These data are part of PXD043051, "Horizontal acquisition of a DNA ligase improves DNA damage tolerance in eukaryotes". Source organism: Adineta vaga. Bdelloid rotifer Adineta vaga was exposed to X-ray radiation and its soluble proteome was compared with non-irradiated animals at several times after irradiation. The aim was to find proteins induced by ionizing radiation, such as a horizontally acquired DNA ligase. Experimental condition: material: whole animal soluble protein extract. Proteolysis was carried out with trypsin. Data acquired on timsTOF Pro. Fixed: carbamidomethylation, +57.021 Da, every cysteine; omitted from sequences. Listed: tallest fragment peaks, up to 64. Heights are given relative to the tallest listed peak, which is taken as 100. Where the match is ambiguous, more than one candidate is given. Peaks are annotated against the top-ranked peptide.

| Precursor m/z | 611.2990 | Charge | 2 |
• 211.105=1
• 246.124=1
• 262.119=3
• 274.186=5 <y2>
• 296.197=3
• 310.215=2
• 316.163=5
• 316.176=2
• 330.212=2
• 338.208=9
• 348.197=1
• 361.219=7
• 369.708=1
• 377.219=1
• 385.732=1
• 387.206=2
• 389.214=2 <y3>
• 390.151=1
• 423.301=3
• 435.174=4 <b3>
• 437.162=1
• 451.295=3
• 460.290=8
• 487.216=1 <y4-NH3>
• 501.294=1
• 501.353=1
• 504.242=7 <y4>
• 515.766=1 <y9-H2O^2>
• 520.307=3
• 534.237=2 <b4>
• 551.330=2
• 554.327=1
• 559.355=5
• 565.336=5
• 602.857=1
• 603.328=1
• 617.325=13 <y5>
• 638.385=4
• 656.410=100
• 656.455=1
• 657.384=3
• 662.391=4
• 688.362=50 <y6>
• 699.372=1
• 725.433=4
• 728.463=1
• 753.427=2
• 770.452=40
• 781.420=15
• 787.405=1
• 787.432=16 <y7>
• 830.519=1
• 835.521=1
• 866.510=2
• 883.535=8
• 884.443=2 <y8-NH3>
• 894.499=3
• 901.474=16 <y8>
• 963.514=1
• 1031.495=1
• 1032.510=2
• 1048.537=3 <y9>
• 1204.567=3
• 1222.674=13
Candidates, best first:
1) (+42.01)-MFNVALDDVR (99%)
Calculated mass: 1220.5860 Da
Error: -2.1 ppm
Explained intensity: 29%
Bond coverage: 8 of 9
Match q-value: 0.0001
Measured neutral mass: 1220.583 Da